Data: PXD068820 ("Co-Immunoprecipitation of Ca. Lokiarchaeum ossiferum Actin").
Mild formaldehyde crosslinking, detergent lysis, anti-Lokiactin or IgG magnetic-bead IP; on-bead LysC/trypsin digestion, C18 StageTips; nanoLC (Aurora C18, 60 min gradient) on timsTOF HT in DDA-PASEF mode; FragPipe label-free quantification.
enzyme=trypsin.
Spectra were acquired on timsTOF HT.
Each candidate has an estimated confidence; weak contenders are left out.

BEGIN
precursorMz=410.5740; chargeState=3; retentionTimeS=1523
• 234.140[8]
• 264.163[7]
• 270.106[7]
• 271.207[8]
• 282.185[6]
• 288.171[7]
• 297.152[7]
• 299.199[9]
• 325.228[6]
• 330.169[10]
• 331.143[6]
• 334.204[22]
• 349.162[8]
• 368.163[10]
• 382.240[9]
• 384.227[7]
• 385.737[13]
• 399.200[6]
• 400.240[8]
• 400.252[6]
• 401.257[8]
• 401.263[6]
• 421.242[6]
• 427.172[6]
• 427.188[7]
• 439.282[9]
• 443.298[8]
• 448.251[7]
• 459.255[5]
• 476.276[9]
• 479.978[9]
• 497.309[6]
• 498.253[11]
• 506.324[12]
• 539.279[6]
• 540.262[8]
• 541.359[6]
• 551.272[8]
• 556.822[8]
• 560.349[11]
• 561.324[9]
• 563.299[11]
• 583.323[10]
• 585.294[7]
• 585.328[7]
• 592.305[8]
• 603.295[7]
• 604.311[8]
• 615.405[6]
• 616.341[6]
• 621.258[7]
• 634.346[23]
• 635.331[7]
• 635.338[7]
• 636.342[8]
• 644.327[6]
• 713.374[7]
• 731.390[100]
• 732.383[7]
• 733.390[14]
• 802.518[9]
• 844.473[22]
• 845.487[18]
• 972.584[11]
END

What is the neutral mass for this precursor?
The expression (m/z − 1.00728) × 3 evaluates to 1228.700 Da.

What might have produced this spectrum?
VTGKLPASELSK
Est. probability: 0.99

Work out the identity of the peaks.
y7+ at 731.390, y6+ at 634.346, y8+ at 844.473, int(PASEL) at 498.253, y5+ at 563.299, y9+ at 972.584, int(SEL) at 330.169, y4+ at 476.276, y11-H2O++ at 556.822, y7-H2O+ at 713.374, y6-H2O+ at 616.341

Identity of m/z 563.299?
The peak at m/z 563.299 is the ion y5+, which here means the last 5 residues (SELSK), charge 1+.

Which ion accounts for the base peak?
What appears at m/z 731.390 is y7+, namely the last 7 residues (PASELSK), charge 1+.

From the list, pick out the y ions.
y4, y5, y6, y7, y8 and y9.

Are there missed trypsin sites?
1, after K4.